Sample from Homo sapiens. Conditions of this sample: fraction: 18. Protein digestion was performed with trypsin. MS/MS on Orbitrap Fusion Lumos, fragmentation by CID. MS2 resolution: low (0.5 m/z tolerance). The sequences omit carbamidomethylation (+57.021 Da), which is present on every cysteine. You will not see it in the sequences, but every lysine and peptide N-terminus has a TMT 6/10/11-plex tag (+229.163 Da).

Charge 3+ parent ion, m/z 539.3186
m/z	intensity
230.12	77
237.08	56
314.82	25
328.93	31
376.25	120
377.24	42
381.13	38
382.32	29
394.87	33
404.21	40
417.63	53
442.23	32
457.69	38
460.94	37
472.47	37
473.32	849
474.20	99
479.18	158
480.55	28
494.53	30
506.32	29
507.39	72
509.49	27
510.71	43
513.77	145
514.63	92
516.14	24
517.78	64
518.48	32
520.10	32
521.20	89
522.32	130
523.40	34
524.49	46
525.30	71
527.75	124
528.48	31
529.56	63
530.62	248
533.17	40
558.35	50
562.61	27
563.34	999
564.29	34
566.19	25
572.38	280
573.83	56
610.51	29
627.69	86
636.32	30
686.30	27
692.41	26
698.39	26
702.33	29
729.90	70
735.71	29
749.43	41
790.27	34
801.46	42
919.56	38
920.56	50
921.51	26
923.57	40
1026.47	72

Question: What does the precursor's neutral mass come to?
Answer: With 1.00728 as the proton mass, (m/z − 1.00728) × 3 = 1614.934 Da.

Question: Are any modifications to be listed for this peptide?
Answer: No, there is none to report.

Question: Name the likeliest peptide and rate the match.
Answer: GGEVGATSALAPK (confidence 0.90)

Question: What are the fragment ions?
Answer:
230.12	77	?
237.08	56	?
314.82	25	?
328.93	31	?
376.25	120	y1
377.24	42	y1+i
381.13	38	?
382.32	29	?
394.87	33	?
404.21	40	?
417.63	53	?
442.23	32	?
457.69	38	?
460.94	37	?
472.47	37	?
473.32	849	y2 or b3
474.20	99	?
479.18	158	?
480.55	28	?
494.53	30	?
506.32	29	?
507.39	72	?
509.49	27	?
510.71	43	?
513.77	145	y9-H2O^2
514.63	92	?
516.14	24	?
517.78	64	?
518.48	32	?
520.10	32	?
521.20	89	?
522.32	130	?
523.40	34	?
524.49	46	?
525.30	71	?
527.75	124	b10-H2O^2
528.48	31	?
529.56	63	?
530.62	248	?
533.17	40	?
558.35	50	?
562.61	27	?
563.34	999	b11-H2O^2 or y10-H2O^2
564.29	34	?
566.19	25	?
572.38	280	?
573.83	56	?
610.51	29	?
627.69	86	?
636.32	30	?
686.30	27	?
692.41	26	?
698.39	26	?
702.33	29	?
729.90	70	?
735.71	29	?
749.43	41	?
790.27	34	?
801.46	42	b7
919.56	38	?
920.56	50	?
921.51	26	?
923.57	40	?
1026.47	72	?

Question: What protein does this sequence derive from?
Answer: Large ribosomal subunit protein uL11 (RPL12, P30050), residues 19 to 31.

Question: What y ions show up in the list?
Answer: y1.

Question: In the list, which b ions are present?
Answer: b7.

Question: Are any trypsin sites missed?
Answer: Count: 0.